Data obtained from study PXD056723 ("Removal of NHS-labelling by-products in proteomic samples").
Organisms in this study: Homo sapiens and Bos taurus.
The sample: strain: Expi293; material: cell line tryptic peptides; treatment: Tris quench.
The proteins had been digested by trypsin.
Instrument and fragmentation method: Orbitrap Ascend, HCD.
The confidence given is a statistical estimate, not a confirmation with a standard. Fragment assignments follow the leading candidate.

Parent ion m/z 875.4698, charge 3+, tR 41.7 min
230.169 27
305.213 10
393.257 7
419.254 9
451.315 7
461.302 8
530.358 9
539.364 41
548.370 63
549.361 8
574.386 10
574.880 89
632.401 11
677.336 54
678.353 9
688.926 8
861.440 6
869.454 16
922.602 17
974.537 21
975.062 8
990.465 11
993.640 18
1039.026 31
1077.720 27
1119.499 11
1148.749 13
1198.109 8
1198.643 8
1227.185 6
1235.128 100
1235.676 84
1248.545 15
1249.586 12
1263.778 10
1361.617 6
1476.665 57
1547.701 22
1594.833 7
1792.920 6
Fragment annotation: 451.315: y1 +K[TMTpro], 548.370: y2 +P, 1077.720: y4 +PK[TMTpro], 539.364: y4++, 1148.749: y5 +A, 574.880: y5++, 1263.778: y6 +D, 632.401: y6++, 688.926: y7++ +I, 974.537: y12++, 419.254: b1 +[TMTpro]-N, 677.336: b3 +EE, 990.465: b6 +PSE, 1119.499: b7 +E, 1248.545: b8 +E, 1361.617: b9 +I, 1476.665: b10 +D, 1547.701: b11 +A, 1039.026: b13++ +PK[TMTpro], 530.358: y2-H2O, 869.454: prec-H2O+++, 305.213: whole tag
Peptide call: [TMTpro]-NEEPSEEEIDAPK[TMTpro]PK[TMTpro]
Confidence: 0.99
Modifications: a TMTpro tag on the N-terminus, a TMTpro tag on K13 and a TMTpro tag on K15
Share of listed intensity explained: 61%
Cleavages seen: 10 of 14
From protein: Nucleolar RNA helicase 2 (DDX21, Q9NR30)
Residues: 117-131
Protein's organism: Homo sapiens